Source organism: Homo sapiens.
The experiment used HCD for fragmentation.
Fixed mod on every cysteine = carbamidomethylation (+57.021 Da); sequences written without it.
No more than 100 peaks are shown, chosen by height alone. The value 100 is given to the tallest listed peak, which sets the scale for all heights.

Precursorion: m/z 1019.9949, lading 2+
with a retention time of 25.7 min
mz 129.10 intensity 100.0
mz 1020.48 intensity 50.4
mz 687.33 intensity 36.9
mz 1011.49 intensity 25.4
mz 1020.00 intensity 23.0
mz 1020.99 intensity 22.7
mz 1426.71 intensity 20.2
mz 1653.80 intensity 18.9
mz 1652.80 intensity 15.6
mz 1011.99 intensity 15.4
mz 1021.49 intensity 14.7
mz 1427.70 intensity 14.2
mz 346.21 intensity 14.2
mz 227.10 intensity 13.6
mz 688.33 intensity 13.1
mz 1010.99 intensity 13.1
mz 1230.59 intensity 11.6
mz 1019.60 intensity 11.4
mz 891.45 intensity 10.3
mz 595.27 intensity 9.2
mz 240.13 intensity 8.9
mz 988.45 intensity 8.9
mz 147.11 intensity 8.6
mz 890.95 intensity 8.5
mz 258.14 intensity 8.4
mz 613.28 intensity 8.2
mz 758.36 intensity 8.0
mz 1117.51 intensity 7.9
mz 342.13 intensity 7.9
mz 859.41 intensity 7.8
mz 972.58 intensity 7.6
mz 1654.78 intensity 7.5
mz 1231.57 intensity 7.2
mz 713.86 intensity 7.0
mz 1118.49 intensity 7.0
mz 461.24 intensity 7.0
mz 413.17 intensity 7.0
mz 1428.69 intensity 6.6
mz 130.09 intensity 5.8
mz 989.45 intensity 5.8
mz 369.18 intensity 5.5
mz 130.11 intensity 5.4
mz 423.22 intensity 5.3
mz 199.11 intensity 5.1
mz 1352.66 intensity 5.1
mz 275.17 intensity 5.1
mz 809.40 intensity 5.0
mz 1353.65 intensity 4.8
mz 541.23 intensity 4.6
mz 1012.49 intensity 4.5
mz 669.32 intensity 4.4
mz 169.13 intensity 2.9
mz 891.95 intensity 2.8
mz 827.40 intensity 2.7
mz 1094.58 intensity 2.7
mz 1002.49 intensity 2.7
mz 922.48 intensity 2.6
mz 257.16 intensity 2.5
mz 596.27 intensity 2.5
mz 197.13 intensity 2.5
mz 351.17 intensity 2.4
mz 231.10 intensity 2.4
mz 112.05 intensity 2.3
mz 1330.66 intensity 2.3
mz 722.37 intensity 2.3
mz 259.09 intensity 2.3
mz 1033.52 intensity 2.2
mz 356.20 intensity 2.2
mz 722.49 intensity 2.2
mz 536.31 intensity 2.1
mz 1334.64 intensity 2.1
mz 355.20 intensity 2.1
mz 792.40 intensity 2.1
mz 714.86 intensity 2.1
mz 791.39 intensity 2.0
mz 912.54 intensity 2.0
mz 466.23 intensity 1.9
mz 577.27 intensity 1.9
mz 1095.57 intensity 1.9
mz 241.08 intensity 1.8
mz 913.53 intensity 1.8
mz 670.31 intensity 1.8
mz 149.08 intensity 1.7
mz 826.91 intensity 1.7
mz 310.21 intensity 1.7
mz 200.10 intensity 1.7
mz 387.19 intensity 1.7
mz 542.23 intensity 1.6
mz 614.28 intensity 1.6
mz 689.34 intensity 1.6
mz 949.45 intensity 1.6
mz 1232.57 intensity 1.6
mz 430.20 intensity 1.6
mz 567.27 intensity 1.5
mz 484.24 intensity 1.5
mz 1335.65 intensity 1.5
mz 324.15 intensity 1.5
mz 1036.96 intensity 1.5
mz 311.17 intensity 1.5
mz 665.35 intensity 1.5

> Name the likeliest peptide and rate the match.
EEKPEPVLEETAPEDAQK, 99%

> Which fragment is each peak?
129.10 y1-H2O
130.09 y1-NH3
130.11 y1-H2O M+1
147.11 y1
169.13 int PV-CO
197.13 int PV
199.11 int PE-CO
200.10 int AQ
227.10 int PE
231.10 a2
241.08 b2-H2O
257.16 y2-H2O
258.14 y2-NH3
259.09 b2
275.17 y2
310.21 int PVL
324.15 int PEP
342.13 int PED
346.21 y3
355.20 int EKP
369.18 b3-H2O
387.19 b3
413.17 int APED
423.22 int PEPV
461.24 y4
466.23 b4-H2O
484.24 b4
536.31 int PEPVL
541.23 int PEDAQ
542.23 int PEDAQ M+1
595.27 b5-H2O
596.27 b5-H2O M+1
613.28 b5
665.35 int PEPVLE
669.32 y6-H2O
670.31 y6-NH3
687.33 y6
688.33 y6 M+1
689.34 y6 M+2
713.86 y13++
758.36 y7
791.39 b7-H2O
809.40 b7
826.91 y15++
859.41 y8
890.95 y16++
891.45 y16++ M+1
891.95 y16++ M+2
922.48 b8
988.45 y9
989.45 y9 M+1
1010.99 parent-H2O++
1011.49 parent-NH3++
1011.99 parent-NH3++ M+1
1012.49 parent-NH3++ M+2
1020.00 parent++
1033.52 b9-H2O
1117.51 y10
1230.59 y11
1334.64 b12-H2O
1352.66 b12
1353.65 b12 M+1
1426.71 y13
1427.70 y13 M+1
1652.80 y15
1653.80 y15 M+1

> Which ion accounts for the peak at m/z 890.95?
m/z 890.95 is y16++: the last 16 residues (KPEPVLEETAPEDAQK), charge 2+.

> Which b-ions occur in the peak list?
b2, b3, b4, b5, b7, b8 and b12.

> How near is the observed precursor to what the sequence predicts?
From the calculated m/z, 1019.9944, an error of +0.5 ppm follows.

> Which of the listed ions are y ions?
y1, y2, y3, y4, y6, y7, y8, y9, y10, y11, y13, y15 and y16.